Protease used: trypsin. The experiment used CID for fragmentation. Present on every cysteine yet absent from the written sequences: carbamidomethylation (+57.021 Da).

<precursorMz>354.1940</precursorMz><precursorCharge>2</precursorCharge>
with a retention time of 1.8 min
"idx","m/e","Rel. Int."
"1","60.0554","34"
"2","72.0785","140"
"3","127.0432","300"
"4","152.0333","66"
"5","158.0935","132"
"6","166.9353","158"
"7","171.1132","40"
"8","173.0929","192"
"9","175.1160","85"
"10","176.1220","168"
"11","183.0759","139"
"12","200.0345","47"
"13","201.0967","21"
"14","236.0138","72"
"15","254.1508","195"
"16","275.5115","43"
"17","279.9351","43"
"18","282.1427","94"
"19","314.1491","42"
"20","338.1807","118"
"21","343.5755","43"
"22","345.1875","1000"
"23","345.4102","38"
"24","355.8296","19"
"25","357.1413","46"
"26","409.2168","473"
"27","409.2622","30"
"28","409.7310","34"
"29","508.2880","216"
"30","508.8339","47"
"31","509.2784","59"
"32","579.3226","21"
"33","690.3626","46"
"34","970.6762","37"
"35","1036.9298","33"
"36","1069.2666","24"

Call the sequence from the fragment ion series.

The precursor m/z of 354.1940 at charge 2+ translates to a neutral mass of 706.373 Da.

y series, read from the C-terminus, starting from water plus a proton (19.018):
y1 175.1160: +156.0982 = R
y2 338.1807: +163.0647 = Y
y3 409.2168: +71.0361 = A
y4 508.2880: +99.0712 = V
y5 579.3226: +71.0346 = A
From the last y ion to the intact peptide (MH+): 128.06 = maybe Q, or A + G; order not shown

Sequence with mass gaps: <128.06>AVAYR.

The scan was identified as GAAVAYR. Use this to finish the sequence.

- GA: calculated 128.059, observed 128.06
Peptide mass: 706.376 Da (calculated).

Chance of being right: 99%
Labelled peaks: 72.08 V immonium; 158.09 y1-NH3; 171.11 int. AV; 175.12 y1; 338.18 y2; 345.19 p-H2O++; 409.22 y3; 508.29 y4; 579.32 y5